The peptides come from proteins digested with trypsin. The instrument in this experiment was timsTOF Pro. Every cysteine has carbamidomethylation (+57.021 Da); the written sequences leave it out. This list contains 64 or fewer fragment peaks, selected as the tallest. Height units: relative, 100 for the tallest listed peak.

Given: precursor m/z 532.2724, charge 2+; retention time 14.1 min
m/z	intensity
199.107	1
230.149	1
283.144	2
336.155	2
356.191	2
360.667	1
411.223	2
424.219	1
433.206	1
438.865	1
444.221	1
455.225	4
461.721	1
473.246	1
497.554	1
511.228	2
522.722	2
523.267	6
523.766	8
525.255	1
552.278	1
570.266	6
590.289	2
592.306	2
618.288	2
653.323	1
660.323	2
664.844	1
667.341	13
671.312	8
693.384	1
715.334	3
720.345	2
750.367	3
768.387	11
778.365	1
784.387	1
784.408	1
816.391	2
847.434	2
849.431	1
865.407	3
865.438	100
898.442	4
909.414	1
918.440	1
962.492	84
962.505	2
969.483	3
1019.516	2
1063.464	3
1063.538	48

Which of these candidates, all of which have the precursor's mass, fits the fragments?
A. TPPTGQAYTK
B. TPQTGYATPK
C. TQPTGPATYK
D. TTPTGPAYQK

A - TPPTGQAYTK.

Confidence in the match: 99%
Explained peaks: [(199.107, "b2"), (230.149, "y2-H2O"), (336.155, "int(AYT)"), (411.223, "y3"), (424.219, "y8-H2O++"), (455.225, "int(PTGQA)"), (523.267, "precursor-H2O++"), (523.766, "precursor-NH3++"), (552.278, "int(PPTGQA)"), (592.306, "y5-H2O"), (618.288, "int(PTGQAY)"), (653.323, "b7"), (667.341, "y6"), (768.387, "y7"), (816.391, "b8"), (847.434, "y8-H2O"), (865.438, "y8"), (962.492, "y9"), (1063.538, "precursor")]